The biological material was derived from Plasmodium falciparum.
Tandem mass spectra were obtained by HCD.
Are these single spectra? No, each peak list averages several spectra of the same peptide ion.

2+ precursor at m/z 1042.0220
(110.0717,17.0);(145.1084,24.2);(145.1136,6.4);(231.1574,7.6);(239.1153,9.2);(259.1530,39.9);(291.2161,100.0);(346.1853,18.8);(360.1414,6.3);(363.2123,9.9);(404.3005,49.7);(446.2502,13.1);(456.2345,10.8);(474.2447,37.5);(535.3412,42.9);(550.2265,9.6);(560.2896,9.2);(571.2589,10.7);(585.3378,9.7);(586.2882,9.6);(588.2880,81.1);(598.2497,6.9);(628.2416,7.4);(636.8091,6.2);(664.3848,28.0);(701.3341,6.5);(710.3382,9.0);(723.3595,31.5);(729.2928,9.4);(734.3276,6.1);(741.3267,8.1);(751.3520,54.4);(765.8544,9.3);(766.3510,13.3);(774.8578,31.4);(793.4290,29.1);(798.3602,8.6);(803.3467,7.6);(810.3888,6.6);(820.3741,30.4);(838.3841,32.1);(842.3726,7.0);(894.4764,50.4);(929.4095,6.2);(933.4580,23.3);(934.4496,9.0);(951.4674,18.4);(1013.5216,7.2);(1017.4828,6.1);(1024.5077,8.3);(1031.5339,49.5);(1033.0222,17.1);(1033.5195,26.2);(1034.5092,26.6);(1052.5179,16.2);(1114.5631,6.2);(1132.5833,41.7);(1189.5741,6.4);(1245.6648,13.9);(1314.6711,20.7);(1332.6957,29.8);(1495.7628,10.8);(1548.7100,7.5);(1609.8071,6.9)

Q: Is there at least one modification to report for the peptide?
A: Yes. On the peptide: an iTRAQ 4-plex tag on the N-terminus and an iTRAQ 4-plex tag on K15.

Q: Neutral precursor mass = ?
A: 2082.029 Da, from (m/z − 1.00728) × 2.

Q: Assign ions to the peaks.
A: 110.0717 (H immonium); 145.1084 (intact tag); 231.1574 (a1); 239.1153 (int. TH); 259.1530 (b1); 291.2161 (y1); 346.1853 (b2); 360.1414 (int. TEE); 404.3005 (y2); 446.2502 (a3); 456.2345 (b3-H2O); 474.2447 (b3); 535.3412 (y3); 560.2896 (a4); 571.2589 (b4-NH3); 586.2882 (b9-H2O++); 588.2880 (b4); 636.8091 (b10-H2O++); 664.3848 (y4); 701.3341 (b11-H2O++); 710.3382 (b11++); 723.3595 (a5); 734.3276 (b5-NH3); 751.3520 (b5); 765.8544 (b12-H2O++); 766.3510 (b12-NH3++); 774.8578 (b12++); 793.4290 (y5); 810.3888 (a6); 820.3741 (b6-H2O); 838.3841 (b6); 894.4764 (y6); 933.4580 (b7-H2O); 934.4496 (b7-NH3); 951.4674 (b7); 1013.5216 (y7-H2O); 1024.5077 (a8); 1031.5339 (y7); 1033.0222 (prec-H2O++); 1033.5195 (prec-NH3++); 1034.5092 (b8-H2O); 1052.5179 (b8); 1114.5631 (y8-H2O); 1132.5833 (y8); 1189.5741 (b9); 1245.6648 (y9); 1332.6957 (y10); 1495.7628 (y11); 1548.7100 (b12); 1609.8071 (y12)

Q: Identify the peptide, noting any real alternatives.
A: [iTRAQ4plex]-NSQNYSLTHTEEMIK[iTRAQ4plex] (almost certain)

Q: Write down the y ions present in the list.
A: y1, y2, y3, y4, y5, y6, y7, y8, y9, y10, y11 and y12.

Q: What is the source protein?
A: High molecular weight rhoptry protein 2 (RhopH2, C0H571), residues 803 to 817.